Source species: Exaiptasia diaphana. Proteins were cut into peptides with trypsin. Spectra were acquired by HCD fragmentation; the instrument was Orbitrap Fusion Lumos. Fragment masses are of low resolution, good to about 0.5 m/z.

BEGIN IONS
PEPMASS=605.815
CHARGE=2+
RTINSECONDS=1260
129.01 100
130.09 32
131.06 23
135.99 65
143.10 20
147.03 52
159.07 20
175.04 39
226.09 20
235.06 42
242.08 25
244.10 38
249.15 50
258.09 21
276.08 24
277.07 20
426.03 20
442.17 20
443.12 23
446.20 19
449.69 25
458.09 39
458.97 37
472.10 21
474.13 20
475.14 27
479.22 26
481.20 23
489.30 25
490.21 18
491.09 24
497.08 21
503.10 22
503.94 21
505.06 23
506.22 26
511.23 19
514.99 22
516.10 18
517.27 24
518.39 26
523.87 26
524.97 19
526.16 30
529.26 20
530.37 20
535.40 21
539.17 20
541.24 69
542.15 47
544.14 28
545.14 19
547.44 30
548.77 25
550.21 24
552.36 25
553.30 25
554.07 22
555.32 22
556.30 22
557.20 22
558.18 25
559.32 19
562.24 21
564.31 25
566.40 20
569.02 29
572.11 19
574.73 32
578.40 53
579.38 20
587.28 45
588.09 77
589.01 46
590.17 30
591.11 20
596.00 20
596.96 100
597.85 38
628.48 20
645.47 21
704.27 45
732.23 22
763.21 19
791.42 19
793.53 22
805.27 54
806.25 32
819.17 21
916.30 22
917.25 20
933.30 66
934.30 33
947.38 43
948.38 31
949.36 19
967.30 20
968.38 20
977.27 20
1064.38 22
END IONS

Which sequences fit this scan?
RSFGGGGLSTGSK, probability 95%

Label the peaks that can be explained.
129.01 (a1 or y1-18) | 147.03 (y1) | 226.09 (b2-18) | 244.10 (b2) | 479.22 (y5) | 505.06 (b5) | 562.24 (b6) | 596.96 (precursor-18(2+)) | 732.23 (b8) | 763.21 (y9) | 967.30 (y11) | 1064.38 (b12)

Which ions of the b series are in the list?
b2, b5, b6, b8 and b12.

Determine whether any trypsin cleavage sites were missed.
1 left uncut: after R1.